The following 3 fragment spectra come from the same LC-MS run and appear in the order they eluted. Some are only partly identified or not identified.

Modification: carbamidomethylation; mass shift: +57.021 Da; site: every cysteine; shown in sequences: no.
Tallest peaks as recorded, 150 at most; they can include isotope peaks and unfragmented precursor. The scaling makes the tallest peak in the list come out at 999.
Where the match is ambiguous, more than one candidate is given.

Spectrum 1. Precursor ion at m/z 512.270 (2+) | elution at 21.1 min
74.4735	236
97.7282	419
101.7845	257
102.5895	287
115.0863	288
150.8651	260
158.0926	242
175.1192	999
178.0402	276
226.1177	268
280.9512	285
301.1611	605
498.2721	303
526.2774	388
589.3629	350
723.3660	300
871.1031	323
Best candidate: SGRPQPPER
Confidence in the match: possible, 55%
Runners-up: something unlisted - possible, 45%
Annotation: 175.1192 -> y_1 | 301.1611 -> b_3 | 526.2774 -> b_5 | 498.2721 -> y_4 | 723.3660 -> y_6 | 226.1177 -> int PQ | 158.0926 -> y_1-NH3

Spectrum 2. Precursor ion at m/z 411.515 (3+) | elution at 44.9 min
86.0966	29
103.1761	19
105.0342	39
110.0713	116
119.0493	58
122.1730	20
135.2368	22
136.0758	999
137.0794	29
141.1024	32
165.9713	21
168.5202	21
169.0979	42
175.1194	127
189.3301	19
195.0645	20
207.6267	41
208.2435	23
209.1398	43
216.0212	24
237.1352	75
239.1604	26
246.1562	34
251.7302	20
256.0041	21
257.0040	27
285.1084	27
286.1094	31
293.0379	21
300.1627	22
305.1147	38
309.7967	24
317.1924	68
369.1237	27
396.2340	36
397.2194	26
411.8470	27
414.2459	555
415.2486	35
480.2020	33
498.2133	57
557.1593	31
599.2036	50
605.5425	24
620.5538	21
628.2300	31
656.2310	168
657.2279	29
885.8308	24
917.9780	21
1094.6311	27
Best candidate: no confident match

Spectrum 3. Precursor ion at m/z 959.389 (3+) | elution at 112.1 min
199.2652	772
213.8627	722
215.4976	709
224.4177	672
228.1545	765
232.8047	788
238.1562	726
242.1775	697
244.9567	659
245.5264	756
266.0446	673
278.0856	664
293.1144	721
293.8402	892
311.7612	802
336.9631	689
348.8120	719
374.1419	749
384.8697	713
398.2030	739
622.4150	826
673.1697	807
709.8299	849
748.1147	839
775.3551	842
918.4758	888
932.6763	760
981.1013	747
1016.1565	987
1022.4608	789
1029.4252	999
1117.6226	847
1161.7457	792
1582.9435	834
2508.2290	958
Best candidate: unknown

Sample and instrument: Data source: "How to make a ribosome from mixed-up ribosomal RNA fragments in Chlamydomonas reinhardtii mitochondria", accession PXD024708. Species sampled: Chlamydomonas reinhardtii. The study characterises the mitochondrial ribosome of the green alga Chlamydomonas reinhardtii by biochemistry, cryo-EM, cryo-ET and amiRNA knockdowns. Mitoribosomes were isolated from purified mitochondria by sucrose density gradients, and gradient fractions were analysed by nanoLC-MS/MS to identify their protein composition. Only one run is deposited here. Proteins were digested with trypsin. Source instrument: Q Exactive.